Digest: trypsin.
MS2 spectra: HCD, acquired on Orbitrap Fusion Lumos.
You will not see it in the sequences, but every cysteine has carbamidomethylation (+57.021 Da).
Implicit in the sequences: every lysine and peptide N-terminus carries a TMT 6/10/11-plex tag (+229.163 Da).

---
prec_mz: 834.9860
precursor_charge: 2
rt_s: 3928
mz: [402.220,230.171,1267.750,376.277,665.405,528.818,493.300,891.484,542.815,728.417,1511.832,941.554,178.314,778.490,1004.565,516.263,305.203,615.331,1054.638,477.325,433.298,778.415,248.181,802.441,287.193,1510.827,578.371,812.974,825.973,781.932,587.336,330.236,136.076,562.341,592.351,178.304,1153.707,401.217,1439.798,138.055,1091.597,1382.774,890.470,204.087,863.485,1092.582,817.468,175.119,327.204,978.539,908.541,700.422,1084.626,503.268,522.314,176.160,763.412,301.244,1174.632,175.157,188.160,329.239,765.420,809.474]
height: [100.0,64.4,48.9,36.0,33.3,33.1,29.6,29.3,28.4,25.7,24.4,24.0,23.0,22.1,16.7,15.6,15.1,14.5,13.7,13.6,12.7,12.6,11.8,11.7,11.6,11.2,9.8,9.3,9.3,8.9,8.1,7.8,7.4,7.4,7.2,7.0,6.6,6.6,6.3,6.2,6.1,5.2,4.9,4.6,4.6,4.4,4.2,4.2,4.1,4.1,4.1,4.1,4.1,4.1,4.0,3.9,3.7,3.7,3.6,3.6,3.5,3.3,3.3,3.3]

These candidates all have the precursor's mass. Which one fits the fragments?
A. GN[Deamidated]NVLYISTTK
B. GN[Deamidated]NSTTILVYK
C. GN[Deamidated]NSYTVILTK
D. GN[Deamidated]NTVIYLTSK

A, namely GN[Deamidated]NVLYISTTK. Compare the matched b and y ions: 18 for A, 7 for B, 8 for C and 7 for D.

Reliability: 0.99
What each peak is:
b2	402.220
intact tag	230.171
y9	1267.750
y1	376.277
y4	665.405
b6	891.484
b5	728.417
y6	941.554
y5	778.490
b7	1004.565
b3	516.263
b4	615.331
y7	1054.638
y2	477.325
b1	287.193
y3	578.371
precursor-H2O^2	825.973
a4	587.336
immonium Y	136.076
y8	1153.707
b8	1091.597
y10	1382.774
a6	863.485
internal NVL	327.204
a5	700.422
b9-H2O	1174.632